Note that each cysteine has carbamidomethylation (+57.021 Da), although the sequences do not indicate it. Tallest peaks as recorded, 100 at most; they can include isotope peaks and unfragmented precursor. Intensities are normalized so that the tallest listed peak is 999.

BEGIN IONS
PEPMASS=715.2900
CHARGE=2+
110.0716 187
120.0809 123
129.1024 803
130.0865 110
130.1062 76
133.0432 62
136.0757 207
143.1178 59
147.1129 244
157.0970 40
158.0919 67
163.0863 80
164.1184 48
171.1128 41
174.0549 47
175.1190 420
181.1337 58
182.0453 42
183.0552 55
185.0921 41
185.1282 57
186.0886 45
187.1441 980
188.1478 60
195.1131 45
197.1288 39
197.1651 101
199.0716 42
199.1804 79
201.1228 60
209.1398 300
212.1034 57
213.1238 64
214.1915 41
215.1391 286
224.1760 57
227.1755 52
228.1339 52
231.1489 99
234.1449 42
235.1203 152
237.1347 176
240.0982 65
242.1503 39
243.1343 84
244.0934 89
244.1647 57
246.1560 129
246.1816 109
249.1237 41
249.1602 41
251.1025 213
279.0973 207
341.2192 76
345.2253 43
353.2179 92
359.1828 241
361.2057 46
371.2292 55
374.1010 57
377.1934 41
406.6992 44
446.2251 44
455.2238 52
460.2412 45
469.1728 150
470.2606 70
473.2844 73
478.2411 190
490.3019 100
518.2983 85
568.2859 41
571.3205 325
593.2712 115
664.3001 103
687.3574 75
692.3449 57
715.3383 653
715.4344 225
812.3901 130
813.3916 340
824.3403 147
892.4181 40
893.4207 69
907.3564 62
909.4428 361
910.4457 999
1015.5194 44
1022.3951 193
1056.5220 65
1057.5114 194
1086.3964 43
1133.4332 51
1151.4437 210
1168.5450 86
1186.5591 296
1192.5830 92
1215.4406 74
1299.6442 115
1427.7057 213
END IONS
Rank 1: TLEDM[+15.9949]CADTW[+15.9949]R
Confidence in the match: 0.75
Could also be: something unlisted (0.25)
Measured neutral mass: 1428.565 Da
Matched peaks: imm C(cam) 133.0432, y1-NH3 158.0919, y1 175.1190, a2 187.1441, a2 isotope 188.1478, b2-H2O 197.1288, b2 215.1391, y2-H2O 359.1828, y2 377.1934, y3 478.2411, y4 593.2712, y5 664.3001, y6 824.3403, y8-CH4SO 1022.3951, y8 1086.3964, y9-CH4SO 1151.4437, y9 1215.4406

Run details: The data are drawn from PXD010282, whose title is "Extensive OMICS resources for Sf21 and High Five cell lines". Species in the dataset: Spodoptera frugiperda and Trichoplusia ni. Experimental condition: strain: Sf21; material: cells; extract: tryptic peptides, high pH reversed-phase prefractionated; method: MaxQuant Andromeda peak list, HCD FTMS. The peptides come from proteins digested with trypsin. Processing: isotope clusters collapsed and converted to charge 1; other peaks left as measured.